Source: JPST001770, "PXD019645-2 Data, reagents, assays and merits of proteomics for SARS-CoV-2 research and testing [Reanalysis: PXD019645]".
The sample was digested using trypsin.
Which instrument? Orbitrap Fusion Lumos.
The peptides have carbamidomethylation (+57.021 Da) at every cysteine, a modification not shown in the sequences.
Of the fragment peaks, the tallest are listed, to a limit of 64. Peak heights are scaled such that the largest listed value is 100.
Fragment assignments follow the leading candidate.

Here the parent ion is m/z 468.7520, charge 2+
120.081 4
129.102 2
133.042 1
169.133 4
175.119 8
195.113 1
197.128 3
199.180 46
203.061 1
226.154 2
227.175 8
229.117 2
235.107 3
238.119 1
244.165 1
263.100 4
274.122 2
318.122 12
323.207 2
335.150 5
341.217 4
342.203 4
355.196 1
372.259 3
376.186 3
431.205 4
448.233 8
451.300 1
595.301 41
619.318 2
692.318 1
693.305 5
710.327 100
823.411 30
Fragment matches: 175.119 y(1); 335.150 y(2); 448.233 y(3); 595.301 y(4); 710.327 y(5); 823.411 y(6); 227.175 b(2); 342.203 b(3); 318.122 y(2)-NH3; 431.205 y(3)-NH3; 692.318 y(5)-H2O; 693.305 y(5)-NH3; 199.180 a(2); 229.117 internal LD; 235.107 internal DF-CO; 263.100 internal DF; 274.122 internal IC; 376.186 internal LDF; 120.081 immonium F; 133.042 immonium C(cam)
Top hit: ILDFICR - likely / LLDFLCR - long shot
Neutral mass: 935.489 Da